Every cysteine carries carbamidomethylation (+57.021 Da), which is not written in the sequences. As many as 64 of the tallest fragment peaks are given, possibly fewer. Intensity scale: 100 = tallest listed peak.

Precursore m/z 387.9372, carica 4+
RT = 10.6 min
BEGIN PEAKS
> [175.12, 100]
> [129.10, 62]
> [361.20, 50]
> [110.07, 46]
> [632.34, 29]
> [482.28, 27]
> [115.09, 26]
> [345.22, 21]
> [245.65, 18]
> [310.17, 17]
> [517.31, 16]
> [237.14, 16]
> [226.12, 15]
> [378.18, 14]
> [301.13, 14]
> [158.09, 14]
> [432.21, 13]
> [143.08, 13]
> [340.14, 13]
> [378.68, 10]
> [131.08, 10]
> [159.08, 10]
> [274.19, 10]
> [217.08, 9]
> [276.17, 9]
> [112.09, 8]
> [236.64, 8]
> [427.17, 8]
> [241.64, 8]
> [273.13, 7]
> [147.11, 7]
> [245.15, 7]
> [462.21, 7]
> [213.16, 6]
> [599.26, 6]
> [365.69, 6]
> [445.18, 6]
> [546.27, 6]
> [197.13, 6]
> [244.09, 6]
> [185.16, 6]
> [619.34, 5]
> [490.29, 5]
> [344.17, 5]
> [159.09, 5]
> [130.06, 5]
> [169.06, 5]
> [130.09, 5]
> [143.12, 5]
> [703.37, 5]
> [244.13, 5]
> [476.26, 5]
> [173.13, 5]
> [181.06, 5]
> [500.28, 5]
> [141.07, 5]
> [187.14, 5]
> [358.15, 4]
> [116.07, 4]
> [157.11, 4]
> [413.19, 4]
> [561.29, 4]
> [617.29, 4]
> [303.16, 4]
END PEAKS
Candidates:
  HYGSQLDEHHAVR (confidence 80%)
  HYGSQIDEHHAVR (confidence 15%)
Labelled peaks under the best match: y1 (175.12), y2 (274.19), y3 (345.22), y4 (482.28), y4++ (241.64), y5 (619.34), y5++ (310.17), y7++ (432.21), b2 (301.13), b3 (358.15), b4 (445.18), y1-H2O (157.11), y1-NH3 (158.09), y6-H2O++ (365.69), b3-H2O (340.14), b4-H2O (427.17), a2 (273.13), immonium H (110.07), immonium R-NH3 (112.09)

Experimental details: Proteins were cut into peptides with trypsin. The mass spectrometer used was Q Exactive, with HCD as the fragmentation method.